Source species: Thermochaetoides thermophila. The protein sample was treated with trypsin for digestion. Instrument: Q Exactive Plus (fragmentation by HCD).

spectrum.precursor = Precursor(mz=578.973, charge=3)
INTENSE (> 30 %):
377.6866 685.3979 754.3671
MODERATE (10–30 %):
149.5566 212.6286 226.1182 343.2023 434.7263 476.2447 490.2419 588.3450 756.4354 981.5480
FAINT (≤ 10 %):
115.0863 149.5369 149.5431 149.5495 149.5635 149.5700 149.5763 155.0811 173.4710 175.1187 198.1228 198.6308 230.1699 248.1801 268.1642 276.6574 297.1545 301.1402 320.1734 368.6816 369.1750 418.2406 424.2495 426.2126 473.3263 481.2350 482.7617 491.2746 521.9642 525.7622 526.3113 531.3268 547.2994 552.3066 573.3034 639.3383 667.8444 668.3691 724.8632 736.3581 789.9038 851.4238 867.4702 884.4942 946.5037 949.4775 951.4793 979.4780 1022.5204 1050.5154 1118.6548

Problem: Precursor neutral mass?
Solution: From (m/z − 1.00728) × 3 we get 1733.897 Da.

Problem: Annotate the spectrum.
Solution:
internal PG: 155.0811
y(1): 175.1187
internal PQ-28: 198.1228
b(1)^2+: 212.6286
internal PQ: 226.1182
cleaved tag: 230.1699
internal PGL: 268.1642
b(2)^2+: 276.6574
internal PQA: 297.1545
b(3)^2+: 320.1734
y(7)^2+: 343.2023
b(4)-18^2+: 368.6816
b(4)-17^2+: 369.1750
b(4)^2+: 377.6866
y(4): 418.2406
b(1): 424.2495
b(5)^2+: 426.2126
b(6)-18^2+: 481.2350
y(10)-17^2+: 482.7617
b(6)^2+: 490.2419
y(10)^2+: 491.2746
b(7)^2+: 525.7622
y(5): 531.3268
b(2): 552.3066
prec-17^3+: 573.3034
y(6): 588.3450
b(3): 639.3383
y(7)-17: 668.3691
y(7): 685.3979
b(4)-18: 736.3581
b(4): 754.3671
y(8): 756.4354
b(5): 851.4238
y(9)-17: 867.4702
y(9): 884.4942
a(6): 951.4793
b(6): 979.4780
y(10): 981.5480
a(7): 1022.5204
b(7): 1050.5154

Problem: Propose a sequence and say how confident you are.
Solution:
#1 (tmt)-H(cam)QSDPQAPGLTAAR [90%]